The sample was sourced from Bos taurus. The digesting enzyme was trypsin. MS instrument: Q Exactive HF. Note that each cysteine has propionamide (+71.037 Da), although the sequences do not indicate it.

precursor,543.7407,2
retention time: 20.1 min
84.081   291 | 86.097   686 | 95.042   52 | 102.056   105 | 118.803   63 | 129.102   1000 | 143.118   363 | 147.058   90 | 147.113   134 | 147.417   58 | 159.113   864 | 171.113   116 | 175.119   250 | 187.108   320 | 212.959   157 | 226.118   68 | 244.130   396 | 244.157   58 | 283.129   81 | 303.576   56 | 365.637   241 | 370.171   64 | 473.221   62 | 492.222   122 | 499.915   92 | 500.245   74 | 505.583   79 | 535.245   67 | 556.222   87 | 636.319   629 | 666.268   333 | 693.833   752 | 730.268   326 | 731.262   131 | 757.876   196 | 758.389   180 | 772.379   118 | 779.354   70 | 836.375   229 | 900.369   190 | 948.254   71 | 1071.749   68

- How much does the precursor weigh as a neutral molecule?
  It comes to 1085.467 Da, via (m/z − 1.00728) × 2.

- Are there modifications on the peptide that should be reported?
  Affirmative: oxidation on M7 and oxidation on M8.

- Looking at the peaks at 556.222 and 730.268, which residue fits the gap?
  Subtraction gives 174.046, which matches the residue mass of cysteine (C) with propionamide (174.046).

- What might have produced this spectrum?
  SVGICSM(ox)M(ox)R, 99%

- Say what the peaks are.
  {"a2": 159.11, "immonium L/I": 86.10, "b3": 244.13, "y5-CH4SO": 666.27, "y5": 730.27, "b2": 187.11, "y1": 175.12, "y5²⁺": 365.64, "y7-CH4SO": 836.38, "y7": 900.37, "y4-CH4SO": 492.22, "y4": 556.22, "y6-CH4SO": 779.35, "b3-H2O": 226.12}